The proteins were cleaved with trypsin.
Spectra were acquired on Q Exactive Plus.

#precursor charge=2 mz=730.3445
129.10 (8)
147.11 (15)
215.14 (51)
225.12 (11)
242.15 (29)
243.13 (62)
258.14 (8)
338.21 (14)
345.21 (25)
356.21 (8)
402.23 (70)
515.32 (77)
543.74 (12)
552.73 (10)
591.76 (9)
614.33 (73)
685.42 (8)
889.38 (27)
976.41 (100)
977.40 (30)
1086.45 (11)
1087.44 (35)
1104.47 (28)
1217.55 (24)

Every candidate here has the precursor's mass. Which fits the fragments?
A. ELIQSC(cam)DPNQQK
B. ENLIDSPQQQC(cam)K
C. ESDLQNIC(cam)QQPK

(A)
Matching the b and y ions to the spectrum gives 9 for A, 1 for B and 1 for C.

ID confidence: near certain, 99%
What each peak is: 147.11 is y1, 614.33 is y5, 889.38 is y7, 976.41 is y8, 1104.47 is y9, 552.73 is y9^2, 1217.55 is y10, 243.13 is b2, 356.21 is b3, 129.10 is y1-H2O, 258.14 is y2-NH3, 1086.45 is y9-H2O, 1087.44 is y9-NH3, 543.74 is y9-H2O^2, 225.12 is b2-H2O, 338.21 is b3-H2O, 215.14 is a2, 242.15 is int(IQ)